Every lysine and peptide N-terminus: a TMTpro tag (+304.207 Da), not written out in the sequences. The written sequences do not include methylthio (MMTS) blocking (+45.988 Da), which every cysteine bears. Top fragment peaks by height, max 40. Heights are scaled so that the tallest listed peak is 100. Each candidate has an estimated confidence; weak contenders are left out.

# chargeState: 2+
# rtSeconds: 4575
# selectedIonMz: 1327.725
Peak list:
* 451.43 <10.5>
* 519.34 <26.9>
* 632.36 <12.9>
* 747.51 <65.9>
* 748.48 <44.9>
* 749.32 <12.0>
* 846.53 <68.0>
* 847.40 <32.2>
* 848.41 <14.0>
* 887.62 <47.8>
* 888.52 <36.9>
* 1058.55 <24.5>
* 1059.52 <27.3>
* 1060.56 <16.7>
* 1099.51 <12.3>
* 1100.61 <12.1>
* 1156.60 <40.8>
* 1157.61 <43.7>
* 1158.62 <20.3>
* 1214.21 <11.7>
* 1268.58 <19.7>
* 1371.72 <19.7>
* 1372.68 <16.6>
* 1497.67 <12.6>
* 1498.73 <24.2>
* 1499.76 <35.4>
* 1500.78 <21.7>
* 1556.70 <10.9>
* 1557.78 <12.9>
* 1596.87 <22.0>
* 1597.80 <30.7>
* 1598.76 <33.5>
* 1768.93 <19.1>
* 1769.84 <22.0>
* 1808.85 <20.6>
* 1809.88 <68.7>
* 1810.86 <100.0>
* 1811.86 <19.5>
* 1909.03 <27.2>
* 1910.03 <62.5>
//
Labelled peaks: 451.43 is y1; 887.62 is y4; 1099.51 is y6; 1156.60 is y7; 1497.67 is y10; 1596.87 is y11; 1808.85 is y13; 519.34 is b2; 632.36 is b3; 747.51 is b4; 846.53 is b5; 1058.55 is b7; 1157.61 is b8; 1498.73 is b11; 1059.52 is y16-18^2+; 847.40 is b5 iso1; 1158.62 is b8 iso1
Proposed peptides:
- VDIDVPDVNVQGPDWHLK, 99%
Modified residues: only the fixed ones
Calculated mass: 2653.4361 Da
Explained intensity: 43%
Bond coverage: 10 of 17

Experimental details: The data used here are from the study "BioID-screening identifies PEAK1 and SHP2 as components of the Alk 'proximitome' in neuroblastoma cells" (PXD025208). Sample organism: Homo sapiens. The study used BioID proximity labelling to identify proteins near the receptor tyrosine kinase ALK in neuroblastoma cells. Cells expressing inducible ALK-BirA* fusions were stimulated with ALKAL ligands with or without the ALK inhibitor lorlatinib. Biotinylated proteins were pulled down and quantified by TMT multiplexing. Sample details: strain: neuroblastoma cell line expressing inducible ALK-BirA*; material: cells; extract: streptavidin pull-down of biotinylated proteins. Peptides were generated by digestion with trypsin. MS2 spectra: CID, acquired on Orbitrap Fusion Lumos. Fragment m/z values are accurate only to about 0.5.